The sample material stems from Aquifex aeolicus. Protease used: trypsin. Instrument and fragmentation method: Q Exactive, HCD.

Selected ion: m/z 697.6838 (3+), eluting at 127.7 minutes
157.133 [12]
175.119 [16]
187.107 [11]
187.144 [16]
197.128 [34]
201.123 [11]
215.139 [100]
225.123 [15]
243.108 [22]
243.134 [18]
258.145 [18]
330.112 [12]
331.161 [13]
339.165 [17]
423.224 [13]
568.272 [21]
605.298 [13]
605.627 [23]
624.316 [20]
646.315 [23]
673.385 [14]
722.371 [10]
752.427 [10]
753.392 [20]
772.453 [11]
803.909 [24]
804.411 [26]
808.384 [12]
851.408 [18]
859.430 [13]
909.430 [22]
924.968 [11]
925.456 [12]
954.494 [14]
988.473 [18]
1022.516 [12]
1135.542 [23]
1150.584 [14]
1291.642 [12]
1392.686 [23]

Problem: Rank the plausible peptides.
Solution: EINQTITGVFHEGEIFEK
Estimated confidence: 99%

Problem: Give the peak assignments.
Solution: 423.224 is y3 | 722.371 is y6 | 851.408 is y7 | 988.473 is y8 | 1135.542 is y9 | 568.272 is y9^2 | 1291.642 is y11 | 646.315 is y11^2 | 1392.686 is y12 | 753.392 is y13^2 | 803.909 is y14^2 | 924.968 is y16^2 | 243.134 is b2 | 258.145 is y2-H2O | 859.430 is y15-NH3^2 | 225.123 is b2-H2O | 339.165 is b3-H2O | 215.139 is a2 | 243.108 is internal NQ | 804.411 is y14^2 M+1

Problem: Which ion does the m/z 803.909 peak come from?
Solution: Peak m/z 803.909 -> y14^2: the last 14 residues (TITGVFHEGEIFEK), charge 2+.

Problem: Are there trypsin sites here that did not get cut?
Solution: Count: 0.

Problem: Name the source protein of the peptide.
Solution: Uncharacterized protein (aq_1442, O67430), residues 353 to 370.